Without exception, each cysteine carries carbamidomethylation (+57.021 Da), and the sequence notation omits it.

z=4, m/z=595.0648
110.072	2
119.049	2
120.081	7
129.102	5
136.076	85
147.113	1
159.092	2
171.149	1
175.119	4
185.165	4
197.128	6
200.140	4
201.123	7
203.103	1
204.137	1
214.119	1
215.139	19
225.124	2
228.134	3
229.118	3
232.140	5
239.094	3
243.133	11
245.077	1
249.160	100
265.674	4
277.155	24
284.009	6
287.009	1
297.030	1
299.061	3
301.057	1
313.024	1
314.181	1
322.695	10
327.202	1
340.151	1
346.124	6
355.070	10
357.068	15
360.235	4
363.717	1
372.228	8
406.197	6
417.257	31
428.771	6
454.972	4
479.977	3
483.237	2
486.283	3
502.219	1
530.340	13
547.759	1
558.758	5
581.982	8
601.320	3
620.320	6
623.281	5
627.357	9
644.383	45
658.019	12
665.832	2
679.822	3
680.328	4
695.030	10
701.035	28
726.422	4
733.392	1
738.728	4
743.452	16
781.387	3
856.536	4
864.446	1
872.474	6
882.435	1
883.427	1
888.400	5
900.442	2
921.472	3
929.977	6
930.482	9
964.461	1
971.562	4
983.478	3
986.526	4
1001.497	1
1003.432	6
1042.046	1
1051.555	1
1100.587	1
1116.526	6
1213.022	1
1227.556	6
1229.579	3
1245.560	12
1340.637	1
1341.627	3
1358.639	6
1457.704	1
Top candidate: YIELDGDRLTTEDLVNLGKGR
ID confidence: confident, 99%
Other possibilities: none close
Modifications: none
Elemental formula: C102H169N29O36
Calculated mass: 2376.2285 Da
Intensity explained: 75%
Protein match: Histidine ammonia-lyase (HAL, P42357)
Position in protein: 113-133
Marked peaks: 249.160 a(2), 136.076 imm. Y, 644.383 y(6), 417.257 y(4), 701.035 y(19)^3+, 277.155 b(2), 215.139 internal LT, 743.452 y(7), 530.340 y(5), 658.019 y(18)^3+, 243.133 internal IE, 322.695 y(6)^2+, 930.482 y(17)^2+ M+1, 627.357 y(6)-NH3, 372.228 y(7)^2+, 581.982 y(16)^3+, 201.123 internal LD-CO, 406.197 b(3), 620.320 y(17)^3+, 346.124 internal TED, 428.771 y(8)^2+, 929.977 y(17)^2+, 872.474 y(16)^2+, 197.128 internal LT-H2O, 232.140 y(2), 856.536 y(8), 738.728 y(20)^3+, 265.674 y(5)^2+, 726.422 y(7)-NH3, 971.562 y(9), 986.526 y(18)^2+, 200.140 internal NL-CO, 175.119 y(1), 360.235 y(3), 229.118 internal LD, 228.134 internal NL, 486.283 y(9)^2+, 921.472 y(17)-NH3^2+, 225.124 internal IE-H2O, 363.717 y(7)-NH3^2+, 245.077 internal ED, 314.181 y(6)-NH3^2+, 1042.046 y(19)-H2O^2+, 214.119 internal VN, 327.202 internal LVN, 203.103 internal TT

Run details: Sample from Homo sapiens. The proteins were cleaved with trypsin. MS/MS fragmentation: HCD.